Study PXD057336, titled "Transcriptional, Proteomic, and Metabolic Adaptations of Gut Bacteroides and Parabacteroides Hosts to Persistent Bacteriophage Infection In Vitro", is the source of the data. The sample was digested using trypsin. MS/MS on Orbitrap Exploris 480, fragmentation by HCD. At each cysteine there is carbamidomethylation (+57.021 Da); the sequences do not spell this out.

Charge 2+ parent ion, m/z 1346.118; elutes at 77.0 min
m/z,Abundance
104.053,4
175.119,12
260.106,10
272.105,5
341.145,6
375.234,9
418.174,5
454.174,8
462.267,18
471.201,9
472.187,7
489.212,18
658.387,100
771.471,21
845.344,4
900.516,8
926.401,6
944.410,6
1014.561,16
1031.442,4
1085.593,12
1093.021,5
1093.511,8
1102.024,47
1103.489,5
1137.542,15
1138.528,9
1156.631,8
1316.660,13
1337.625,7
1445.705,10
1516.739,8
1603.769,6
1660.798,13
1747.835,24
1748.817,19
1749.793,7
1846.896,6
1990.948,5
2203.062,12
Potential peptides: {"GTMQAPDGSVSGSAECAANELPVSSIR": "firm"}
Modifications: only the fixed ones | Molecular formula: C108H179N33O43S2 | Theoretical neutral mass: 2690.2276 Da | Matched intensity: 87% | From protein: 4-hydroxy-tetrahydrodipicolinate reductase (dapB, A0A6N2WZS3) | Protein positions: 168-194 | Neutral mass: 2690.221 Da | Order not fixed by the main ion series: G1-Q4, P6-D7, G8-S9, P22-V23, S25-I26
Peaks accounted for:
* 175.119 = y1+
* 375.234 = y3+
* 462.267 = y4+
* 658.387 = y6+
* 771.471 = y7+
* 900.516 = y8+
* 1014.561 = y9+
* 1085.593 = y10+
* 1156.631 = y11+
* 1316.660 = y12+
* 1445.705 = y13+
* 1516.739 = y14+
* 1603.769 = y15+
* 1660.798 = y16+
* 1747.835 = y17+
* 1846.896 = y18+
* 1990.948 = y20+
* 1102.024 = y22++
* 1137.542 = y23++
* 418.174 = b4+
* 489.212 = b5+
* 845.344 = b9+
* 944.410 = b10+
* 1031.442 = b11+
* 1093.021 = y22-H2O++
* 1093.511 = y22-NH3++
* 272.105 = b3-H2O+
* 471.201 = b5-H2O+
* 472.187 = b5-NH3+
* 926.401 = b10-H2O+
* 260.106 = internal MQ
* 341.145 = internal APDG
* 104.053 = M immonium